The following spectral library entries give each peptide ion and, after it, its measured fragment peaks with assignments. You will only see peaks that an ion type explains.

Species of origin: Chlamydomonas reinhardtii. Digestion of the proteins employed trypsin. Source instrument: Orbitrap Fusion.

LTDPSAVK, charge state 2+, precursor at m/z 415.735
717.377 Th / 36 y7
616.329 Th / 18 y6
501.303 Th / 100 y5
215.139 Th / 16 b2
187.144 Th / 38 a2
147.113 Th / 11 y1
129.102 Th / 13 y1-H2O
Match confidence: high

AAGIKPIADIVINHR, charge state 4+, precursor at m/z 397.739
937.520 Th / 14 y8
866.483 Th / 19 y7
638.372 Th / 74 y5
539.305 Th / 100 y4
482.623 Th / 16 y13^3+
426.220 Th / 53 y3
319.690 Th / 18 y5^2+
312.178 Th / 26 y2
175.119 Th / 28 y1
143.082 Th / 19 b2
115.086 Th / 42 a2
Match confidence: high

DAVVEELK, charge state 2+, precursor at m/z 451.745
716.419 Th / 49 y6
617.350 Th / 100 y5
518.282 Th / 29 y4
500.271 Th / 9 y4-H2O
457.231 Th / 5 int. VVEE
442.745 Th / 5 prec-H2O^2+
389.239 Th / 10 y3
371.229 Th / 14 y3-H2O
358.712 Th / 7 y6^2+
358.160 Th / 20 int. VEE
286.139 Th / 16 b3
260.197 Th / 29 y2
187.071 Th / 47 b2
159.076 Th / 70 a2
147.113 Th / 23 y1
130.086 Th / 7 y1-NH3
129.102 Th / 18 y1-H2O
Match confidence: high

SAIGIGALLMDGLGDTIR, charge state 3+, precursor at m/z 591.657
977.471 Th / 47 y9
846.434 Th / 44 y8
796.493 Th / 12 b9
731.405 Th / 52 y7
683.410 Th / 18 b8
674.382 Th / 14 y6
665.398 Th / 13 b8-H2O
561.298 Th / 100 y5
552.314 Th / 15 b7-H2O
442.265 Th / 11 b5
389.250 Th / 16 y3
329.182 Th / 12 b4
311.171 Th / 11 b4-H2O
304.096 Th / 12 int. MDG
272.160 Th / 10 b3
175.119 Th / 12 y1
Match confidence: high